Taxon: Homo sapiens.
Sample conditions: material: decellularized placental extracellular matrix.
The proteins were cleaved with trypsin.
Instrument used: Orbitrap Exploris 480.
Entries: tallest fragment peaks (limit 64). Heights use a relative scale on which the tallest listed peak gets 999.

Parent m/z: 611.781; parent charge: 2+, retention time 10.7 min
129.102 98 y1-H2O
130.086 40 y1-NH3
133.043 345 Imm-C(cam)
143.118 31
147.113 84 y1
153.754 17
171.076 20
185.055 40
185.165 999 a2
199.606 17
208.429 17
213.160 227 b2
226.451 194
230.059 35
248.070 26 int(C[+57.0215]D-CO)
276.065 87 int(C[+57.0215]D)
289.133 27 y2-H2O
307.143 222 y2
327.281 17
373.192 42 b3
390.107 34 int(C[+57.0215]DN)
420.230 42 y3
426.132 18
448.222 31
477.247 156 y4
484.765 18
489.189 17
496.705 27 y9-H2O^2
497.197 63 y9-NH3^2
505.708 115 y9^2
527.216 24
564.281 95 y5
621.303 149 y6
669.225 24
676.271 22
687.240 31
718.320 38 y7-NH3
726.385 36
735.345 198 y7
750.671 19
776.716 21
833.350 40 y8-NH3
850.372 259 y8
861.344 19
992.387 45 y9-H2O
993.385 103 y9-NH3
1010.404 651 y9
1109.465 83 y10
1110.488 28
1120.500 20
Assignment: LVC[+57.0215]DNGSGLC[+57.0215]K [almost certain]
Elemental formula: C48H83N15O18S2
Calculated monoisotopic mass: 1221.5482 Da
Explained intensity: 86%
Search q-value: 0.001
Neutral mass: 1221.547 Da
Specificity: one end was not made by the enzyme
Order taken from the database: none